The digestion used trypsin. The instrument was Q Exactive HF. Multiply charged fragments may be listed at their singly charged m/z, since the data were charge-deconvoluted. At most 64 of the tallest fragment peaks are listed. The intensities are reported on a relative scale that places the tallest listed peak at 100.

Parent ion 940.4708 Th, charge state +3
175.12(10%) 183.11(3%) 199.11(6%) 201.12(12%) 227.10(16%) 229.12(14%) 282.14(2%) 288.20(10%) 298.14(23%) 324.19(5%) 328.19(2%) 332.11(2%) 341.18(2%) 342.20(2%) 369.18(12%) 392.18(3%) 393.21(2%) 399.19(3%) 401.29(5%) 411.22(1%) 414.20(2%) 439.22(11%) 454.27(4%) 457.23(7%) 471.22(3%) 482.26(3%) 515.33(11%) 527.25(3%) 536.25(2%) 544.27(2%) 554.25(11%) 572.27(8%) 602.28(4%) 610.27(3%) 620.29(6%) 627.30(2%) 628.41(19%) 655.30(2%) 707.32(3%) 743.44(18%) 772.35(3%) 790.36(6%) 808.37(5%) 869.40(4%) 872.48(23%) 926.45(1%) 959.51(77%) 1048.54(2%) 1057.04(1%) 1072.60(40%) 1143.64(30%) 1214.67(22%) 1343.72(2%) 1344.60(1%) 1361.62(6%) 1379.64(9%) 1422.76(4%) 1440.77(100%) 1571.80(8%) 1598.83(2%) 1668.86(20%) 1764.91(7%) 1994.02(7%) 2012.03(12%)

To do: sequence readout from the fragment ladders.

The 3+ precursor ion, m/z 940.4708, has neutral mass 2818.391 Da.

y ions read from the C-terminal end; the starting point is water plus a proton (19.018):
y1 175.12: +156.10 = R
y2 288.20: +113.08 = L/I
y3 401.29: +113.09 = L/I
y4 515.33: +114.04 = N
y5 628.41: +113.08 = L/I
y6 743.44: +115.03 = D
y7 872.48: +129.04 = E
y8 959.51: +87.03 = S
y9 1072.60: +113.09 = L/I
y10 1143.64: +71.04 = A
y11 1214.67: +71.03 = A
y12 1343.72: +129.05 = E
y13 1440.77: +97.05 = P
y15 1598.83: +158.06 = possibly A + S, or G + T
y? 2012.03: +413.20 = a stretch of undetermined residues
Final y -> MH+: 807.37 = a stretch of undetermined residues

From a start of one proton (1.007), the b ions read from the N-terminal end:
b2 229.12: +228.11 = possibly D + L/I, or E + V, or M + P
b3 342.20: +113.08 = L/I
b4 457.23: +115.03 = D
b5 620.29: +163.06 = Y
b6 707.32: +87.03 = S
b7 808.37: +101.05 = T
b? 1379.64: +571.27 = a stretch of undetermined residues

Partial sequence: [228.11]LDYST[413.20][158.06]PEAALSEDLNLLR. L = Leu or Ile.

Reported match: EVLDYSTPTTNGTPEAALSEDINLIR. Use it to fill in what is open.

- EV: calculated 228.111, observed 228.11
- PTTN: calculated 413.191, observed 413.20
- GT: calculated 158.069, observed 158.06
The whole peptide comes to 2818.387 Da, against 2818.391 measured.

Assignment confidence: very strong, 99%
Interpreted peaks:
m/z 175.12: y1
m/z 199.11: TP internal
m/z 201.12: a2
m/z 227.10: PE internal
m/z 229.12: b2
m/z 288.20: y2
m/z 298.14: PEA internal
m/z 324.19: b3-H2O
m/z 328.19: VLD internal
m/z 332.11: SED internal
m/z 342.20: b3
m/z 369.18: PEAA internal
m/z 392.18: LDY internal
m/z 399.19: TPEA internal
m/z 401.29: y3
m/z 414.20: PTTN internal
m/z 439.22: b4-H2O
m/z 457.23: b4
m/z 471.22: PTTNG internal
m/z 482.26: PEAAL internal
m/z 515.33: y4
m/z 572.27: PTTNGT internal
m/z 602.28: b5-H2O
m/z 620.29: b5
m/z 628.41: y5
m/z 707.32: b6
m/z 743.44: y6
m/z 790.36: b7-H2O
m/z 808.37: b7
m/z 872.48: y7
m/z 959.51: y8
m/z 1057.04: y20++
m/z 1072.60: y9
m/z 1143.64: y10
m/z 1214.67: y11
m/z 1343.72: y12
m/z 1361.62: b13-H2O
m/z 1379.64: b13
m/z 1422.76: y13-H2O
m/z 1440.77: y13
m/z 1598.83: y15
m/z 1994.02: y19-H2O
m/z 2012.03: y19